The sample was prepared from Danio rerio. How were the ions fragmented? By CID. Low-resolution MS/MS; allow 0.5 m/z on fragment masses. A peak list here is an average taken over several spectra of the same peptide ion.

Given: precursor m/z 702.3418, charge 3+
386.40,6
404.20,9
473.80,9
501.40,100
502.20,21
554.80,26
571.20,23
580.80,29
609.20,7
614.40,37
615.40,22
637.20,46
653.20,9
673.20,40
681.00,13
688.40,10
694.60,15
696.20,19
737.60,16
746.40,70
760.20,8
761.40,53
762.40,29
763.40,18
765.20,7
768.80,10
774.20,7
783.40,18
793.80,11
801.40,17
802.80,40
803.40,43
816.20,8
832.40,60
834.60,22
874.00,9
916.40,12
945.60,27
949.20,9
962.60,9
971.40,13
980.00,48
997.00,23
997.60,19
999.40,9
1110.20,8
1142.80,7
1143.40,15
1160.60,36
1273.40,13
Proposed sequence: SPEEGAETPVYLAM(ox)LPEGAK
Conf.: 99%
Molecular formula: C92H145N21O33S
Intensity explained: 72%
Identified fragments:
386.40,6 y4-H2O
404.20,9 y4
473.80,9 n/a
501.40,100 y5
502.20,21 y5 13C
554.80,26 y10^2
571.20,23 b6
580.80,29 b11^2
609.20,7 n/a
614.40,37 y6
615.40,22 n/a
637.20,46 b12^2
653.20,9 y12^2
673.20,40 b13^2
681.00,13 n/a
688.40,10 n/a
694.60,15 y13-H2O^2
696.20,19 n/a
737.60,16 b14-H2O^2
746.40,70 b14^2
760.20,8 n/a
761.40,53 y7
762.40,29 y7 13C
763.40,18 n/a
765.20,7 n/a
768.80,10 n/a
774.20,7 n/a
783.40,18 b8-H2O
793.80,11 n/a
801.40,17 b8
802.80,40 b15^2
803.40,43 n/a
816.20,8 n/a
832.40,60 y8
834.60,22 n/a
874.00,9 n/a
916.40,12 b17^2
945.60,27 y9
949.20,9 n/a
962.60,9 n/a
971.40,13 n/a
980.00,48 b19^2
997.00,23 n/a
997.60,19 b10
999.40,9 n/a
1110.20,8 n/a
1142.80,7 b11-H2O
1143.40,15 n/a
1160.60,36 b11
1273.40,13 n/a